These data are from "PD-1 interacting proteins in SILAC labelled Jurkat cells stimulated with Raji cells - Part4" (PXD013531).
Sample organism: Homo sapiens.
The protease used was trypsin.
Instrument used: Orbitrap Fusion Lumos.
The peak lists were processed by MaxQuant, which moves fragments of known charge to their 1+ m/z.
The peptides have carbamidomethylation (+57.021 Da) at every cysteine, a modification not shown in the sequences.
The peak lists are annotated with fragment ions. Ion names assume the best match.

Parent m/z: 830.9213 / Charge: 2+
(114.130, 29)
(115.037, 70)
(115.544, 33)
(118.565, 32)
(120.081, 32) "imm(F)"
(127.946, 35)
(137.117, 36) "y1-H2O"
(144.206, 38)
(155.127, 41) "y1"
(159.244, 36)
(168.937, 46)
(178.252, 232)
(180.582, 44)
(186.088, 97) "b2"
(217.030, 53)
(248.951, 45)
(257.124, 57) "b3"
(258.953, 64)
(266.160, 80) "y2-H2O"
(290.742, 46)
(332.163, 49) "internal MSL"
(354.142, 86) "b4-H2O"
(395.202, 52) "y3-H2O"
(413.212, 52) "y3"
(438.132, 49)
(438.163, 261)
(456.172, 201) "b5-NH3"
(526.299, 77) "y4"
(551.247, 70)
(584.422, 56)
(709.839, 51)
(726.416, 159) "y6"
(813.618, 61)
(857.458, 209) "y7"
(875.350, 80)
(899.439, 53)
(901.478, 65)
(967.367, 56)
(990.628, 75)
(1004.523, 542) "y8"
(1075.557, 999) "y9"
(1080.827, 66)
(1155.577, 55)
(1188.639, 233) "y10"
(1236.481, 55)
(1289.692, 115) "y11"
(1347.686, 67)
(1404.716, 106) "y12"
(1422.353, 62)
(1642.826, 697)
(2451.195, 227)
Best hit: QGADTLAFMSLLEEK(+8) (0.99)
Chemical formula: C66[13C]6H117N15[15N]2O25S
Monoisotopic mass: 1659.8269 Da
Mass error: +0.7 ppm
Cleavages seen: 11 of 14
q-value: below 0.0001
Organism: Homo sapiens
Observed mass: 1659.828 Da
Order taken from the database: Q1-G2, S10-L11